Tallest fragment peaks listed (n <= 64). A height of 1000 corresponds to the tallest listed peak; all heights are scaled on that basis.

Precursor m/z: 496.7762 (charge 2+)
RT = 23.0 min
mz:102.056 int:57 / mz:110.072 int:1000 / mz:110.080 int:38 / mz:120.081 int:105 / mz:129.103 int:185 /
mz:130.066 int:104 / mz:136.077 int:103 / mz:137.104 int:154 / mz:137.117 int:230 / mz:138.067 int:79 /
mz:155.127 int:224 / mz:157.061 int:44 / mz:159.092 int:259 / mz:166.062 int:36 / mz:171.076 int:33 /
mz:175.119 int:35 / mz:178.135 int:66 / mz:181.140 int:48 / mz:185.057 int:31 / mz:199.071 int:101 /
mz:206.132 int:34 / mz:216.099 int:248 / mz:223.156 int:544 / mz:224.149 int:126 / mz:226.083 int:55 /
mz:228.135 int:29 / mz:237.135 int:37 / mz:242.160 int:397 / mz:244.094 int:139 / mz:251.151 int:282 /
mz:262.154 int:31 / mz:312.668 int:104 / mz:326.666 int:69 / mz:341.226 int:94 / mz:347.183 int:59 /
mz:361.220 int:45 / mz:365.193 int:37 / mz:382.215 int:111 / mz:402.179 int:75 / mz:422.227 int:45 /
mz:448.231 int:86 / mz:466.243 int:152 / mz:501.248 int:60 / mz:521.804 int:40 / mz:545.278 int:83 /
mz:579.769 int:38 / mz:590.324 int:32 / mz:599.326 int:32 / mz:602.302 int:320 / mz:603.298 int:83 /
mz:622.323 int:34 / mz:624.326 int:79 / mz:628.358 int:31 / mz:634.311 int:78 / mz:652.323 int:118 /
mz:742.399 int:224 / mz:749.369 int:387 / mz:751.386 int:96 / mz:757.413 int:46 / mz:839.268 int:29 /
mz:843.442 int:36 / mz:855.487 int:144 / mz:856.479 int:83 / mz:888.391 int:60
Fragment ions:
mz,ion
155.127,y1 +K[+8.0142]
242.160,y2 +S
341.226,y3 +V
628.358,y5 +TW
742.399,y6 +N
855.487,y7 +I
251.151,b2 +HI
365.193,b3 +N
466.243,b4 +T
652.323,b5 +W
326.666,b5++
751.386,b6 +V
137.117,y1-H2O
224.149,y2-H2O
347.183,b3-H2O
448.231,b4-H2O
634.311,b5-H2O
223.156,a2
624.326,a5
216.099,int(NT)
228.135,int(IN)
402.179,int(NTW)
501.248,int(NTWV)
110.072,imm H
159.092,imm W
Best hit: HINTWVSK[+8.0142] (99%)
Modifications: a heavy SILAC label on K8 | Theoretical neutral mass: 991.5331 Da | Intensity explained: 60% | Cleavages seen: 7 of 7 | Protein's organism: Homo sapiens | Measured neutral mass: 991.538 Da | Order taken from the database: none

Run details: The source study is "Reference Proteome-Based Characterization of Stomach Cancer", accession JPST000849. The sample was sourced from Homo sapiens. Sample details: strain: SNU-16; material: cells; health: stomach cancer; fraction: fraction 6. Digestion of the proteins employed trypsin. Acquisition: HCD on Q Exactive.